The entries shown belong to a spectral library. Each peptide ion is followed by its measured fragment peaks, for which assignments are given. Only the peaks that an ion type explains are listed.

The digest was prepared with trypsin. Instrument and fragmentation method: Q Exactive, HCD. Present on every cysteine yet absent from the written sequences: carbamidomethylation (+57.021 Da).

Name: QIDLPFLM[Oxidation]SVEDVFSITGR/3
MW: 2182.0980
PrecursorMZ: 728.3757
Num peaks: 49
158.092 7 y1-NH3
159.112 13 internal SV-CO
175.119 13 y1
187.107 14 internal SV
201.123 8 internal SI
214.154 20 a2
215.113 5 y2-NH3
217.064 22 internal M[Oxidation]S-H2O
217.133 16 internal PF-CO
225.123 9 b2-NH3
229.118 6 internal ID
232.140 14 y2
235.074 8 internal M[Oxidation]S
242.149 10 b2
245.076 9 internal ED
245.128 19 internal PF
261.126 8 internal LM[Oxidation]
316.163 11 y3-NH3
333.187 32 y3
334.142 5 internal M[Oxidation]SV
339.166 18 b3-H2O
340.150 17 b3-NH3
344.144 10 internal VED
357.176 22 b3
358.212 16 internal LPF
431.173 5 internal SVED
446.271 26 y4
452.249 23 b4-H2O
453.234 8 b4-NH3
470.260 21 b4
505.247 21 internal PFLM[Oxidation]
533.303 68 y5
549.301 5 b5-H2O
592.278 6 internal PFLM[Oxidation]S
663.351 7 y6-NH3
680.371 100 y6
696.370 19 b6-H2O
714.380 24 b6
779.439 38 y7
809.453 12 b7-H2O
827.464 17 b7
894.466 50 y8
1005.497 12 y9-H2O
1023.508 90 y9
1043.522 8 b9-H2O
1122.578 13 y10
1209.609 25 y11
1292.647 5 y12-CH4SO
1293.648 5 y12-CH4SO M+1
Confidence: 0.99

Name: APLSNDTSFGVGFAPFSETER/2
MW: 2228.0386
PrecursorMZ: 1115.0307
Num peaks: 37
169.097 36 b2
175.119 39 y1
183.149 16 internal PL-CO
211.144 13 internal PL
264.171 7 b3-H2O
280.165 8 internal PLS-H2O
282.181 15 b3
298.176 14 internal PLS
304.162 7 y2
351.203 8 b4-H2O
369.213 12 b4
405.210 18 y3
412.220 8 internal PLSN
483.257 7 b5
527.247 22 internal PLSND
534.253 7 y4
581.256 6 b6-NH3
598.283 14 b6
621.284 12 y5
699.330 6 b7
768.352 10 y6
848.381 7 y7-NH3
865.405 87 y7
936.442 40 y8
1083.512 20 y9
1089.522 7 b11
1140.532 100 y10
1239.602 21 y11
1296.623 71 y12
1443.691 39 y13
1530.723 39 y14
1631.771 29 y15
1746.801 16 y16
1860.842 14 y17
1947.872 17 y18
1948.875 23 y18 M+1
2060.958 10 y19
Confidence: 0.99